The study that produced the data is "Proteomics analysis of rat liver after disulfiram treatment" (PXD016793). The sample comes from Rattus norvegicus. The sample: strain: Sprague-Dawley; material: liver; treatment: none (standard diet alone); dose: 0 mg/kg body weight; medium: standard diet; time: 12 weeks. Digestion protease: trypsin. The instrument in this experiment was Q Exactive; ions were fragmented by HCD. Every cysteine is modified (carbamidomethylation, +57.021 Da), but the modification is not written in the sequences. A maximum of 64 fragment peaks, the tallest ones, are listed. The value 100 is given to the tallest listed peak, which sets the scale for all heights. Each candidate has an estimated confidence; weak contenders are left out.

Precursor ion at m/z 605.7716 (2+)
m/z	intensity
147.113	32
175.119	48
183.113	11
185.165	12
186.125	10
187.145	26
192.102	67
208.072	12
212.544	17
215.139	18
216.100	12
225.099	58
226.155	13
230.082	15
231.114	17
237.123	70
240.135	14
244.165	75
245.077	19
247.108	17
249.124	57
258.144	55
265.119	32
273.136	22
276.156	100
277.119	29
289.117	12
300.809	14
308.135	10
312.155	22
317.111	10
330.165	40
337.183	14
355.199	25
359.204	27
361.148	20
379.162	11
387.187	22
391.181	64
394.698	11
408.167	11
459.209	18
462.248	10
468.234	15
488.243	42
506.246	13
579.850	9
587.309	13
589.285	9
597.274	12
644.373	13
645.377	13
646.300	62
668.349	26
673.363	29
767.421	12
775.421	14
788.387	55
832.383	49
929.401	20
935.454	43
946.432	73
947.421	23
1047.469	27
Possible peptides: {"YTNWGTDEPK": "99%"}
Mods: none
Formula: C54H75N13O19
Theoretical neutral mass: 1209.5302 Da
Explained intensity: 33%
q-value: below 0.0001
Organism: Rattus norvegicus
Peak identities: {"147.113": "y1", "244.165": "y2", "488.243": "y4", "589.285": "y5", "646.300": "y6", "832.383": "y7", "946.432": "y8", "1047.469": "y9", "265.119": "b2", "379.162": "b3", "226.155": "y2-H2O", "355.199": "y3-H2O", "929.401": "y8-NH3", "247.108": "b2-H2O", "361.148": "b3-H2O", "237.123": "a2"}